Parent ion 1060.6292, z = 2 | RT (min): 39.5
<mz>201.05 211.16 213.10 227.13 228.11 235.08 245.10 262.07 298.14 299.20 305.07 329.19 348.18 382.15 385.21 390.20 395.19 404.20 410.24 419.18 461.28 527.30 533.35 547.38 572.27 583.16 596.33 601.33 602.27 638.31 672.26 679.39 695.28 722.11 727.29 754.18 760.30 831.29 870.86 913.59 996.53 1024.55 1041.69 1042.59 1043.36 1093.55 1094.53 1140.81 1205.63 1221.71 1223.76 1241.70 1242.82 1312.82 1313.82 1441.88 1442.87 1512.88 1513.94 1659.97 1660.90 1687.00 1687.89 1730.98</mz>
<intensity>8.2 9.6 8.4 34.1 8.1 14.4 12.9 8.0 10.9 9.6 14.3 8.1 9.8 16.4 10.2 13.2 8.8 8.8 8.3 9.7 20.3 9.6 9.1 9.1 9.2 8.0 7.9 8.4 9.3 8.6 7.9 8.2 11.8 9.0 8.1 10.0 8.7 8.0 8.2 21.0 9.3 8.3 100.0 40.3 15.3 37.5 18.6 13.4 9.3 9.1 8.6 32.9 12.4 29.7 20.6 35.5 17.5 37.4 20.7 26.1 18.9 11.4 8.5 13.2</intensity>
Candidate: LLYAFAEATVPKVTVITRK
Confidence in the match: very high
Close rivals: none
PTMs: none | Elemental formula: C100H166N24O26 | Calculated mass: 2119.2405 Da | Intensity explained: 52% | Bonds covered: 10 of 18 | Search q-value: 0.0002 | From protein: Propionyl-CoA carboxylase beta chain, mitochondrial (PCCB, P05166) | Residues: 415-433 | Organism: Homo sapiens | Observed mass: 2119.244 Da
Identified fragments:
227.13 → b2
390.20 → b3
404.20 → y3
461.28 → b4
679.39 → b6
1041.69 → y9
1042.59 → y9 isotope
1140.81 → y10
1223.76 → y11-H2O
1241.70 → y11
1242.82 → y11 isotope
1312.82 → y12
1313.82 → y12 isotope
1441.88 → y13
1442.87 → y13 isotope
1512.88 → y14
1513.94 → y14 isotope
1659.97 → y15
1660.90 → y15 isotope
1730.98 → y16

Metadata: The specimen is from Homo sapiens. Recorded for this sample: strain: HEK293A; material: cells; genotype: co-transfected NTD-RRP1B and CTD-PP1g split TurboID; treatment: biotin labeling; time: 4 h biotin labeling; extract: streptavidin affinity purification, on-bead digestion. Peptides were generated by digestion with trypsin. Precursors were fragmented using HCD; instrument: LTQ Orbitrap. Low-resolution MS/MS; allow 0.5 m/z on fragment masses.